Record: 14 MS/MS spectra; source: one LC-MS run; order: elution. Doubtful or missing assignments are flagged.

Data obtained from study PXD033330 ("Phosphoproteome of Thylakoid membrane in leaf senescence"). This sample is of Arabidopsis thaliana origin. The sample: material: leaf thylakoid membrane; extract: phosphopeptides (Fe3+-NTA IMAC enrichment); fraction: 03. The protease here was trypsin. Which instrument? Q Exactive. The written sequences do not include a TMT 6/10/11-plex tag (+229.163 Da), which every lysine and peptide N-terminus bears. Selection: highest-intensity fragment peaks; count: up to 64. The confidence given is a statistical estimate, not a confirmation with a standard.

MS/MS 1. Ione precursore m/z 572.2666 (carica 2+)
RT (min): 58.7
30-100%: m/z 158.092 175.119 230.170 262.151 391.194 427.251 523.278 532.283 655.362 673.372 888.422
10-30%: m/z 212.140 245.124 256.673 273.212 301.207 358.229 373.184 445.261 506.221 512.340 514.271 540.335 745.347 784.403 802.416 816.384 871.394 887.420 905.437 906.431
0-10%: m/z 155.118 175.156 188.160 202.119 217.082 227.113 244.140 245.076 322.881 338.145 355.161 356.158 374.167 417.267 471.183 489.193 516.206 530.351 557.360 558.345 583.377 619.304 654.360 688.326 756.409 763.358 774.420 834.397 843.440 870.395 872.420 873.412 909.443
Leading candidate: AGS(ph)IDESR
Confidence in the match: confident, 98%
Precursor error: +1.3 ppm; Observed mass: 1142.519 Da; Order not shown by the fragments: none
Ion assignments: 158.092 [y1-NH3]; 175.119 [y1]; 217.082 [int. ES]; 230.170 [intact tag]; 244.140 [y2-H2O]; 245.076 [int. DE]; 245.124 [y2-NH3]; 262.151 [y2]; 273.212 [a1]; 301.207 [b1]; 358.229 [b2]; 373.184 [y3-H2O]; 374.167 [y3-NH3]; 391.194 [y3]; 427.251 [b3-H3PO4]; 489.193 [y4-NH3]; 506.221 [y4]; 523.278 [parent-H3PO4++]; 540.335 [b4-H3PO4]; 619.304 [y5]; 655.362 [b5-H3PO4]; 688.326 [y6-H3PO4]; 745.347 [y7-H3PO4]; 784.403 [b6-H3PO4]

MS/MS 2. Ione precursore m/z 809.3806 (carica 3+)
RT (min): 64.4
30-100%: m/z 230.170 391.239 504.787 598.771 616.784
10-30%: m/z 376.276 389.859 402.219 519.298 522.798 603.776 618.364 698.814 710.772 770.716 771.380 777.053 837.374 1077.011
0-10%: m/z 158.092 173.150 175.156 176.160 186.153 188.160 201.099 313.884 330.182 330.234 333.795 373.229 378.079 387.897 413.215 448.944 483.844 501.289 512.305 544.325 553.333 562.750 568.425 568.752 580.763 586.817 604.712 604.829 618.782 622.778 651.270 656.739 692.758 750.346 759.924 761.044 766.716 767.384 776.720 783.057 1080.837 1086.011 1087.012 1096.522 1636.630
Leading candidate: GDSSSSSSS(ph)DDENEKK
Confidence in the match: tentative, 50%
Close rivals: GDSSSSSS(ph)SDDENEKK (doubtful, 30%); GDSSSSS(ph)SSDDENEKK (doubtful, 5%)
The peaks do not settle the modification site.
Observed mass: 2425.120 Da
Ion assignments for the leading candidate: 230.170 [intact tag]; 376.276 [y1]; 402.219 [b2]; 544.325 [y5-H2O++]; 553.333 [y5++]; 750.346 [b6]; 776.720 [parent-H3PO4+++]; 837.374 [b7]

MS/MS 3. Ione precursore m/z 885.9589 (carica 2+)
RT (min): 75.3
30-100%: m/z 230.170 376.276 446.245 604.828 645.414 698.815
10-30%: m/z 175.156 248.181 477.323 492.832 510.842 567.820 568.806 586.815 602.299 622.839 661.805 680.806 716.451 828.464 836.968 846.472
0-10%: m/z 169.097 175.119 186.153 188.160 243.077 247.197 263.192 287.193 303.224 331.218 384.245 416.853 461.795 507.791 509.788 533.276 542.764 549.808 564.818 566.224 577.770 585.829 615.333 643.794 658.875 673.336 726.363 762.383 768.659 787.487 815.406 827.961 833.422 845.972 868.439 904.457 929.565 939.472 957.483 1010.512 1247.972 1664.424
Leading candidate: TDSS(ph)AAAAAAPATK
Confidence in the match: confident, 98%
Precursor error: +3.7 ppm; Observed mass: 1769.903 Da; Order not shown by the fragments: S4-A6, P11-A12
Ion assignments: 230.170 [intact tag]; 303.224 [a1]; 331.218 [b1]; 376.276 [y1]; 446.245 [b2]; 477.323 [y2]; 533.276 [b3]; 602.299 [b4-H3PO4]; 645.414 [y4]; 673.336 [b5-H3PO4]; 716.451 [y5]; 787.487 [y6]; 815.406 [b7-H3PO4]; 836.968 [parent-H3PO4++]; 929.565 [y8]; 957.483 [b9-H3PO4]

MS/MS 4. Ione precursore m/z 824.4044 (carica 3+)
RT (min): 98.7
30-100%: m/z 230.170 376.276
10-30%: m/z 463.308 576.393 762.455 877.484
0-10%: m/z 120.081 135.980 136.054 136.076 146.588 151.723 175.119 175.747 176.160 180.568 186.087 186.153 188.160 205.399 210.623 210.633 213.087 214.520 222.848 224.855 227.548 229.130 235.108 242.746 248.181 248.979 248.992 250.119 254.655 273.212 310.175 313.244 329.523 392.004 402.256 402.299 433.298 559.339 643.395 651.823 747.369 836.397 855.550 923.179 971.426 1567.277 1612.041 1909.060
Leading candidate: NM(ox)QQLNQS(ph)PDIDGELSK
Confidence in the match: fairly confident, 90%
Precursor error: +3.9 ppm; Observed mass: 2470.191 Da; Order not shown by the fragments: N1-Q4, L5-I11, G13-E14
Ion assignments: 230.170 [intact tag]; 376.276 [y1]; 463.308 [y2]; 576.393 [y3]; 747.369 [b4]; 762.455 [y5]; 877.484 [y6]

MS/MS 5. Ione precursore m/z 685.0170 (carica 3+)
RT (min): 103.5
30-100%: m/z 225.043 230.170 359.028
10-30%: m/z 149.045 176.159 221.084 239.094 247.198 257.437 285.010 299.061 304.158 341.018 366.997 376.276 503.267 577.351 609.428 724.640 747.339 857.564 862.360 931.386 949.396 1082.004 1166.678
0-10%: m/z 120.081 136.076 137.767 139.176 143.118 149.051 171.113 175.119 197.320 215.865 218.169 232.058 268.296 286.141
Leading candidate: TGDEDDSVVDLTSNK
Confidence in the match: fairly confident, 90%
Precursor error: +1.3 ppm; Observed mass: 2052.029 Da; Order not shown by the fragments: T1-D3, E4-D5, V8-T12, S13-N14
Ion assignments: 230.170 [intact tag]; 376.276 [y1]; 503.267 [b3]; 577.351 [y3]; 747.339 [b5]; 862.360 [b6]; 931.386 [b7-H2O]; 949.396 [b7]

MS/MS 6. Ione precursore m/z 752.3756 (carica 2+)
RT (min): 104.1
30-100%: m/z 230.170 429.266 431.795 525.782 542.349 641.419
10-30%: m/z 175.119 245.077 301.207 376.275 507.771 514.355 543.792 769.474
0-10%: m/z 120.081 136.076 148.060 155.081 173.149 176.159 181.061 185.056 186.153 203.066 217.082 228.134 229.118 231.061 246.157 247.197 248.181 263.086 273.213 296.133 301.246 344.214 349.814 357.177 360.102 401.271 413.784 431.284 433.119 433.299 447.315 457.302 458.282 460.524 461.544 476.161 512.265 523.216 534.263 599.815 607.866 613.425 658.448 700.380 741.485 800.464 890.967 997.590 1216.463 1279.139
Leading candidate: AQIVQLDEDDE
Confidence in the match: confident, 99%
Precursor error: +4.2 ppm; Observed mass: 1502.737 Da; Order not shown by the fragments: L6-D7, E8-D9
Ion assignments: 148.060 [y1]; 203.066 [int. DD-CO]; 228.134 [int. VQ]; 229.118 [int. LD]; 230.170 [intact tag]; 231.061 [int. DD]; 245.077 [y2-H2O]; 263.086 [y2]; 273.213 [a1]; 301.207 [b1]; 357.177 [int. QLD]; 360.102 [y3-H2O]; 401.271 [a2]; 429.266 [b2]; 514.355 [a3]; 542.349 [b3]; 613.425 [a4]; 641.419 [b4]; 741.485 [a5]; 769.474 [b5]; 997.590 [b7]

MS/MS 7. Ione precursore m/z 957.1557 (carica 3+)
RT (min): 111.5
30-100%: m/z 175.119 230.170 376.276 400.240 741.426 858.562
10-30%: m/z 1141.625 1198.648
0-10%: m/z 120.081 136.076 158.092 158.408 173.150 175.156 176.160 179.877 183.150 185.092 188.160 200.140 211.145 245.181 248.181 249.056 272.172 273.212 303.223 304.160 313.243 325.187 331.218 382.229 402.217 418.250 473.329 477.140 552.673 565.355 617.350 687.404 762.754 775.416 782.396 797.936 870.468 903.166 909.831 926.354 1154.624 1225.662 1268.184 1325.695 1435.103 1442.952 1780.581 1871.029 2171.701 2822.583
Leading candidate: TSPEKGVENT(ph)M(ox)ALSEPINIER
Confidence in the match: leaning, 65%
Close rivals: TS(ph)PEKGVENTM(ox)ALSEPINIER (doubtful, 20%)
The peaks do not settle the modification site.
Observed mass: 2868.445 Da
Ion assignments for the leading candidate: 158.092 [y1-NH3]; 175.119 [y1]; 230.170 [intact tag]; 303.223 [a1]; 304.160 [y2]; 325.187 [int. PIN]; 331.218 [b1]; 400.240 [b2-H2O]; 418.250 [b2]; 741.426 [y6]; 782.396 [b10-H2O++]; 870.468 [y7]; 1141.625 [y10]

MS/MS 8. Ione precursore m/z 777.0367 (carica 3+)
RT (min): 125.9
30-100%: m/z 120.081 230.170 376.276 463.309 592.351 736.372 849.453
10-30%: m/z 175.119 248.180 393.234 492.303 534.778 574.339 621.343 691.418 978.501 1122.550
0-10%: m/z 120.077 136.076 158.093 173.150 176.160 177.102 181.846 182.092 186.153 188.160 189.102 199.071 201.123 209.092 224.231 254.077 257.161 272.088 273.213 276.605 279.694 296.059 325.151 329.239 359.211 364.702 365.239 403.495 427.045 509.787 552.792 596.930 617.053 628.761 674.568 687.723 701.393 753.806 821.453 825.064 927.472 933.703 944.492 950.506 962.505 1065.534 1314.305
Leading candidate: YVEDLESGFSS(ph)DVESK
Confidence in the match: tentative, 55%
Close rivals: YVEDLESGFS(ph)SDVESK (tentative, 45%)
The peaks do not settle the modification site.
Observed mass: 2328.088 Da
Ion assignments for the leading candidate: 120.081 [Imm-F]; 136.076 [Imm-Y]; 230.170 [intact tag]; 365.239 [a1]; 376.276 [y1]; 393.234 [b1]; 463.309 [y2]; 492.303 [b2]; 574.339 [y3-H2O]; 592.351 [y3]; 621.343 [b3]; 691.418 [y4]; 736.372 [b4]; 849.453 [b5]; 950.506 [a6]; 962.505 [y7-H3PO4]; 978.501 [b6]; 1065.534 [b7]; 1122.550 [b8]

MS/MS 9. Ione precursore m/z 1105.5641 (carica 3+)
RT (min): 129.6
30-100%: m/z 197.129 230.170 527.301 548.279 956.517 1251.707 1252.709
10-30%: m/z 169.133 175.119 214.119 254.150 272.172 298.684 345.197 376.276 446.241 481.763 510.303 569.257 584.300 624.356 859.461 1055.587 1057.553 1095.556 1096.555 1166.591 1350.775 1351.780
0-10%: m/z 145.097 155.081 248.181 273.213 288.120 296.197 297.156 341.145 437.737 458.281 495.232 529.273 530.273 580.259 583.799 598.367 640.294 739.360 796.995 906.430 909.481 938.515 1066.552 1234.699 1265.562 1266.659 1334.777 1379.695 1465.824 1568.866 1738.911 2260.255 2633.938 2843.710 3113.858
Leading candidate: DLS(ph)PPSTADAVNVTATDVPVVPSSSAPGVVR
Confidence in the match: confident, 98%
Precursor error: +1.8 ppm; Observed mass: 3313.670 Da; Order not shown by the fragments: S3-D17, P19-V20, A26-V30
Ion assignments: 155.081 [int. PG]; 169.133 [int. VP-CO]; 175.119 [y1]; 197.129 [int. VP]; 214.119 [int. VN]; 230.170 [intact tag]; 254.150 [int. PGV]; 288.120 [int. TAD]; 296.197 [int. VPV]; 345.197 [b1]; 458.281 [b2]; 510.303 [y5-NH3]; 527.301 [b3-H3PO4]; 569.257 [int. PPSTAD]; 598.367 [y6]; 624.356 [b4-H3PO4]; 859.461 [y9]; 909.481 [b7-H3PO4]; 938.515 [y10-H2O]; 956.517 [y10]; 1055.587 [y11]; 1095.556 [b9-H3PO4]; 1096.555 [b9-H3PO4 isotope]; 1166.591 [b10-H3PO4]; 1251.707 [y13]; 1252.709 [y13 isotope]; 1350.775 [y14]; 1351.780 [y14 isotope]; 1379.695 [b12-H3PO4]

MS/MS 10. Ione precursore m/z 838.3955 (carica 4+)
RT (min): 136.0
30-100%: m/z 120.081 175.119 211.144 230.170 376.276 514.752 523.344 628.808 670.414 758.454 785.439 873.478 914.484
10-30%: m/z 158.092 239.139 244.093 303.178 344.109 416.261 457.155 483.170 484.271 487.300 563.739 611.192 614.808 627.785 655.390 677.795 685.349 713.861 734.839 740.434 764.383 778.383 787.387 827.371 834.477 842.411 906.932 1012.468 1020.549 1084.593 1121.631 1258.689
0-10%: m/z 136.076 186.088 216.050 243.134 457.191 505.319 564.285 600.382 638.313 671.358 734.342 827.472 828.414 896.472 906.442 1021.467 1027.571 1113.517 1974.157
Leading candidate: GQS(ph)SREGDVELGEQQGGDQGLEDFFK
Confidence in the match: leaning, 80%
Close rivals: GQSS(ph)REGDVELGEQQGGDQGLEDFFK (doubtful, 20%)
The peaks do not settle the modification site.
Observed mass: 3349.553 Da
Ion assignments for the leading candidate: 120.081 [Imm-F]; 158.092 [int. QG-CO]; 186.088 [int. QG]; 230.170 [intact tag]; 243.134 [int. EL]; 244.093 [int. DQ]; 376.276 [y1]; 484.271 [b3-H3PO4]; 514.752 [b8-H3PO4++]; 523.344 [y2]; 563.739 [b8++]; 564.285 [b9-H3PO4++]; 628.808 [b10-H3PO4++]; 670.414 [y3]; 677.795 [b10++]; 685.349 [b11-H3PO4++]; 713.861 [b12-H3PO4++]; 734.342 [b11++]; 734.839 [y24++++]; 778.383 [b13-H3PO4++]; 785.439 [y4]; 827.371 [b13++]; 842.411 [b14-H3PO4++]; 896.472 [y5-H2O]; 906.442 [b15-H3PO4++]; 914.484 [y5]; 1027.571 [y6]; 1084.593 [y7]; 1113.517 [b20-H3PO4++]

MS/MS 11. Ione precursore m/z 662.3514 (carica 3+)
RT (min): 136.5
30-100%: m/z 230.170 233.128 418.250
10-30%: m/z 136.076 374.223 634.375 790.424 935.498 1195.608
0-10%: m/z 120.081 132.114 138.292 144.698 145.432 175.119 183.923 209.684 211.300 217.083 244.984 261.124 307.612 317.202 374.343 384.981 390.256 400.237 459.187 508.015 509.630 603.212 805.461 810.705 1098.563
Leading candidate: STPFQPYSEVFGIQR
Confidence in the match: leaning, 70%
Close rivals: STPFQPYSEVFGLQR (doubtful, 20%)
Leucine and isoleucine cannot be told apart here.
Observed mass: 1984.032 Da
Ion assignments for the leading candidate: 120.081 [Imm-F]; 136.076 [Imm-Y]; 175.119 [y1]; 217.083 [int. SE]; 230.170 [intact tag]; 233.128 [int. PY-CO]; 261.124 [int. PY]; 317.202 [b1]; 390.256 [a2]; 400.237 [b2-H2O]; 418.250 [b2]; 790.424 [b5]; 935.498 [y8]; 1098.563 [y9]; 1195.608 [y10]

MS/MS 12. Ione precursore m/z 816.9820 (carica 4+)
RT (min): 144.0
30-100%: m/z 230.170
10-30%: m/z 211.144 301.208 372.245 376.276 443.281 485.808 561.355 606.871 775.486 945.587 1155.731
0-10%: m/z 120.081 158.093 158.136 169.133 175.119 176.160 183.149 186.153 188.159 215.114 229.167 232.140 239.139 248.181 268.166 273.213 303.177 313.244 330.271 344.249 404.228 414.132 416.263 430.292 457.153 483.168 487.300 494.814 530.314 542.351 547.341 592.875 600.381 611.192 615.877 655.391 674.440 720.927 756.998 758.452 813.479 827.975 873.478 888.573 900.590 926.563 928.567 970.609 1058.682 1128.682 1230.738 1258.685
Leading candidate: AAASKT(ph)IEVEVDKPLGLTLGQK
Confidence in the match: fairly confident, 95%
Close rivals: AAAS(ph)KTIEVEVDKPLGLTLGQK (doubtful, 5%)
The peaks do not settle the modification site.
Precursor error: +2.2 ppm; Observed mass: 3263.899 Da; Order not shown by the fragments: K5-V9, E10-D12, G20-Q21
Ion assignments for the leading candidate: 183.149 [int. PL-CO]; 211.144 [int. PL]; 230.170 [intact tag]; 268.166 [int. PLG]; 273.213 [a1]; 301.208 [b1]; 344.249 [a2]; 372.245 [b2]; 376.276 [y1]; 443.281 [b3]; 485.808 [b6-H3PO4++]; 530.314 [b4]; 542.351 [b7-H3PO4++]; 561.355 [y3]; 606.871 [b8-H3PO4++]; 674.440 [y4]; 720.927 [b10-H3PO4++]; 756.998 [y10++]; 775.486 [y5]; 827.975 [b12-H3PO4++]; 888.573 [y6]; 928.567 [y13++]; 945.587 [y7]; 970.609 [b6-H3PO4]; 1058.682 [y8]; 1155.731 [y9]

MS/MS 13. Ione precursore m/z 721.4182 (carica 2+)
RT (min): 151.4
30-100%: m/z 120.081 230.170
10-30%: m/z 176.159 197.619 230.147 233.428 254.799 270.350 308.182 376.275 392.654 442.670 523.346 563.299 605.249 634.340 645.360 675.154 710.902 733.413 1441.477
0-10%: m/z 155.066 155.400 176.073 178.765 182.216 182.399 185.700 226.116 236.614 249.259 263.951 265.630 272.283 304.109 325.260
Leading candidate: FGEAVWFK
Confidence in the match: confident, 99%
Precursor error: +3.3 ppm; Observed mass: 1440.822 Da; Order not shown by the fragments: F1-E3
Ion assignments: 120.081 [Imm-F]; 230.170 [intact tag]; 376.275 [y1]; 523.346 [y2]; 563.299 [b3]; 634.340 [b4]; 733.413 [b5]

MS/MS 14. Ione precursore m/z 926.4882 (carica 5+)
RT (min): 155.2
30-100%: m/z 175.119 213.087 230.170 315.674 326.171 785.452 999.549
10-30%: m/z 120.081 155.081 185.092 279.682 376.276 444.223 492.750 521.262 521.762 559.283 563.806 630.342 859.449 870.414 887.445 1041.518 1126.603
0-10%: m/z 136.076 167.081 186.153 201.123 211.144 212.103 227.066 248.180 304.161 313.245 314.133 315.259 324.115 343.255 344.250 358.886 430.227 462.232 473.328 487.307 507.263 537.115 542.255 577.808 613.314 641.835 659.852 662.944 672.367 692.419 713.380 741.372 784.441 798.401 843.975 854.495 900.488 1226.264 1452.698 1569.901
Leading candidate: REDQEPGLQTPDLILS(ph)EVEDEKPKDVDLLPASER
Confidence in the match: tentative, 55%
Close rivals: REDQEPGLQT(ph)PDLILSEVEDEKPKDVDLLPASER (doubtful, 35%)
The peaks do not settle the modification site.
Observed mass: 4627.405 Da
Ion assignments for the leading candidate: 155.081 [int. PG]; 175.119 [y1]; 185.092 [int. PD-CO]; 211.144 [int. LP]; 213.087 [int. PD]; 230.170 [intact tag]; 304.161 [y2]; 314.133 [int. TPD]; 315.674 [b3++]; 326.171 [int. PDL]; 444.223 [b5++]; 462.232 [y4]; 487.307 [int. EK]; 492.750 [b6++]; 521.262 [b7++]; 521.762 [b7++ isotope]; 542.255 [y5-NH3]; 559.283 [y5]; 577.808 [b8++]; 613.314 [b3-NH3]; 630.342 [b3]; 641.835 [b9++]; 672.367 [y6]; 741.372 [b4-NH3]; 784.441 [int. PKDVD]; 785.452 [y7]; 798.401 [b12++]; 859.449 [a5]; 870.414 [b5-NH3]; 887.445 [b5]; 900.488 [y8]; 999.549 [y9]; 1041.518 [b7]